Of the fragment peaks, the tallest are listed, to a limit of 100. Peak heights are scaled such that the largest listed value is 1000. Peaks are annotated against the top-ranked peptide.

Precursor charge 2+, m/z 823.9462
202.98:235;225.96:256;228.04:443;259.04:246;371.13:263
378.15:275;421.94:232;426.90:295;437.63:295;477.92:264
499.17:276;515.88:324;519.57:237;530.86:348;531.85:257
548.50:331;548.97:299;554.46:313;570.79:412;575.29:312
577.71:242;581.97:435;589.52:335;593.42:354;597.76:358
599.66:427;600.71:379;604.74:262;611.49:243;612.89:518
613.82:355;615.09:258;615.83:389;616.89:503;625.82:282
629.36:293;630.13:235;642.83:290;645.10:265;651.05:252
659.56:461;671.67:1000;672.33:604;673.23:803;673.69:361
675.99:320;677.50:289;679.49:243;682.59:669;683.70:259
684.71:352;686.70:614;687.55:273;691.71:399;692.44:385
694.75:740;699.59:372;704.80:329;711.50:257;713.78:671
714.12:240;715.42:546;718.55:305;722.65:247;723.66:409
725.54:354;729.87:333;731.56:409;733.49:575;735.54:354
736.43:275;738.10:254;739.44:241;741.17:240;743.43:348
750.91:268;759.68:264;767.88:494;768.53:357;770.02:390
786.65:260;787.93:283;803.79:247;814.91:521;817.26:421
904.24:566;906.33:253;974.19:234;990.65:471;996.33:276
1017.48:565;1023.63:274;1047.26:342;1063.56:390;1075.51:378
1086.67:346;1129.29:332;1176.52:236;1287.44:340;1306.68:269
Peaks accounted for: 817.26 (y7), 904.24 (y8), 1017.48 (y9), 673.23 (y12²⁺), 202.98 (b2), 743.43 (b7), 750.91 (b14²⁺), 814.91 (p-H2O²⁺)
Top hit: SDVKTVLSDAEELLK
Chance of being right: 0.95
Other candidates: nothing close
Chemical formula: C71H123N17O27
Mass error: +0.3 ppm
Cleavages seen: 6 of 14
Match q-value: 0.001
Precursor neutral mass: 1645.878 Da

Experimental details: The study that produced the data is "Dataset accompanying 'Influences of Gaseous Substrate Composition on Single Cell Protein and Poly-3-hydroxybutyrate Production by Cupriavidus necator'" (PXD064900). This sample is of Cupriavidus necator H16 origin. Sample conditions: strain: H16 (ATCC 17699); material: cell pellet; medium: defined minimal medium DSM 55 modified. Peptides were produced with trypsin as the protease. The peptides were measured on Orbitrap Fusion Lumos. Fragments were measured at unit resolution, so match them within 0.5 m/z.